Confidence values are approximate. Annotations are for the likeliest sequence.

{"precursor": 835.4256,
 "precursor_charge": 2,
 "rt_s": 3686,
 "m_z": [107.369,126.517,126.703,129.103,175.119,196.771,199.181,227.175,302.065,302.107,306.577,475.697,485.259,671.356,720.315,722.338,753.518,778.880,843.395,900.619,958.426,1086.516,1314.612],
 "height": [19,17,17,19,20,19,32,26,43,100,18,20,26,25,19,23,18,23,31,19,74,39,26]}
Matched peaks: y8 at 958.426 | y9 at 1086.516 | a2 at 199.181 | y7 at 843.395 | y11 at 1314.612 | b2 at 227.175 | b4 at 485.259 | y5 at 671.356 | y12^2 at 722.338 | y13^2 at 778.880 | y1 at 175.119
Peptide call: ILEEVKN(+0.98)GDYVAYR - 99%
Calculated mass: 1668.8359 Da; Intensity explained: 51%; Observed mass: 1668.837 Da; Residues whose order the peaks leave open: G8-D9, Y10-Y13

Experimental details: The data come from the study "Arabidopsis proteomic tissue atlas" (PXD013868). Sample source (organism): Arabidopsis thaliana. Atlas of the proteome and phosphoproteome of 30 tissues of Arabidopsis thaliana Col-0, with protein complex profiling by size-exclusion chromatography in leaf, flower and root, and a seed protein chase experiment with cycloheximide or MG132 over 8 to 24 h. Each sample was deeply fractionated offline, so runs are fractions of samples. Experimental condition: strain: Columbia-0; genotype: wild type. Protein cleavage by trypsin. Instrument used: Q Exactive HF. Fragmentation used: HCD.